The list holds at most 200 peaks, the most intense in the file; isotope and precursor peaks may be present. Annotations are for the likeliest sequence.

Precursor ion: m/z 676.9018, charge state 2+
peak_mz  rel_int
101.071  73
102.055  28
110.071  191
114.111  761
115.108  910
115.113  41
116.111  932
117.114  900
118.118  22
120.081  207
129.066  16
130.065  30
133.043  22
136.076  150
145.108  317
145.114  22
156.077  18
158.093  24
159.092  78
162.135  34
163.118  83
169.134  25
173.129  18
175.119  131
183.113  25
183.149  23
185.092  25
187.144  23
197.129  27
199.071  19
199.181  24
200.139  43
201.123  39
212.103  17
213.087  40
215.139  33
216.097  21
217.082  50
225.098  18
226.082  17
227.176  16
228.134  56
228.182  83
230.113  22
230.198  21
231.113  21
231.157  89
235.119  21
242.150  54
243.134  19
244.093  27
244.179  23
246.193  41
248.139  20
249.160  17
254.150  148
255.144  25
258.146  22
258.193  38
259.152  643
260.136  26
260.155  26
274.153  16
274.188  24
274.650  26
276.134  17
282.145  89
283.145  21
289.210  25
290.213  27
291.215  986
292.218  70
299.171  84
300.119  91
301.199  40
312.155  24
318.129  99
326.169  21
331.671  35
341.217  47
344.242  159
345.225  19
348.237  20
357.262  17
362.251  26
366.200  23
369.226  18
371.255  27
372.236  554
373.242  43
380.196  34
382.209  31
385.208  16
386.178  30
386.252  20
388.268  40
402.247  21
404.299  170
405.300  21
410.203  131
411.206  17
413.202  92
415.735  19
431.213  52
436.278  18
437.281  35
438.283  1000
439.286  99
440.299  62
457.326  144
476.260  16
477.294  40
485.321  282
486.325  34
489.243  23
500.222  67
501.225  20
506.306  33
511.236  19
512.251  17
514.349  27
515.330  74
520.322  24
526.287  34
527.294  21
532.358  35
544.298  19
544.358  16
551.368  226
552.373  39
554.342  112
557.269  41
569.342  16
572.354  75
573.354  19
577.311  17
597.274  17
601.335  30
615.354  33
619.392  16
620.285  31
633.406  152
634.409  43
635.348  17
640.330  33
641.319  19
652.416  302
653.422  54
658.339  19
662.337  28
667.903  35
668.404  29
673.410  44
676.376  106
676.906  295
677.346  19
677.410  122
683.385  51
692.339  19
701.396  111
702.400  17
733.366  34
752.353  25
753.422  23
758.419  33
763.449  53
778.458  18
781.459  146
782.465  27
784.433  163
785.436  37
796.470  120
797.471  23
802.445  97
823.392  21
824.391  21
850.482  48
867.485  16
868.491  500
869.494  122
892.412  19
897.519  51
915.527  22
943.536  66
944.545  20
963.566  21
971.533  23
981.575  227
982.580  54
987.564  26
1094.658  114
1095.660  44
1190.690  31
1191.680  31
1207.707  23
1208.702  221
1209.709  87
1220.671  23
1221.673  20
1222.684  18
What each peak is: 102.055 -> immonium E | 114.111 -> tag reporter | 115.108 -> tag reporter | 115.113 -> tag reporter | 116.111 -> tag reporter | 117.114 -> tag reporter | 118.118 -> tag reporter isotope | 120.081 -> immonium F | 145.108 -> cleaved tag | 173.129 -> internal-LS-CO | 183.113 -> internal-LS-H2O | 187.144 -> internal-TI-CO | 197.129 -> internal-TI-H2O | 199.071 -> internal-SE-H2O | 199.181 -> internal-LL-CO | 201.123 -> internal-LS | 215.139 -> internal-TI | 217.082 -> internal-SE | 227.176 -> internal-LL | 231.157 -> a1 | 259.152 -> b1 | 260.155 -> b1 isotope | 274.188 -> y1-NH3 | 291.215 -> y1 | 292.218 -> y1 isotope | 300.119 -> internal-SET-H2O | 318.129 -> internal-SET | 344.242 -> a2 | 372.236 -> b2 | 373.242 -> b2 isotope | 431.213 -> internal-LSET | 438.283 -> y2 | 439.286 -> y2 isotope | 457.326 -> a3 | 485.321 -> b3 | 486.325 -> b3 isotope | 544.358 -> a4 | 551.368 -> y3 | 552.373 -> y3 isotope | 554.342 -> b4-H2O | 572.354 -> b4 | 573.354 -> b4 isotope | 634.409 -> y4-H2O | 652.416 -> y4 | 653.422 -> y4 isotope | 667.903 -> p-H2O++ | 668.404 -> p-H2O++ isotope | 676.906 -> p++ | 677.410 -> p++ isotope | 683.385 -> b5-H2O | 701.396 -> b5 | 702.400 -> b5 isotope | 763.449 -> y5-H2O | 781.459 -> y5 | 782.465 -> y5 isotope | 784.433 -> b6-H2O | 785.436 -> b6-H2O isotope | 802.445 -> b6 | 850.482 -> y6-H2O | 868.491 -> y6 | 869.494 -> y6 isotope | 897.519 -> b7-H2O | 915.527 -> b7 | 963.566 -> y7-H2O | 981.575 -> y7 | 982.580 -> y7 isotope | 1094.658 -> y8 | 1095.660 -> y8 isotope
Peptide candidates:
* (itraq4)-NLLSETIFK(itraq4), 99%
Calculated mass: 1351.7955 Da; Error: -4.8 ppm; Explained intensity: 70%; Cleavages seen: 8 of 8; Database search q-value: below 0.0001; Organism: Mus musculus; Order not fixed by the main ion series: none

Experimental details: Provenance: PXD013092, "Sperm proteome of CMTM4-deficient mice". The sample derives from Mus musculus. Recorded for this sample: material: sperm; itraq mix: Cmtm4 knockout and wild type. The peptides result from digestion with trypsin. The instrument used was Q Exactive.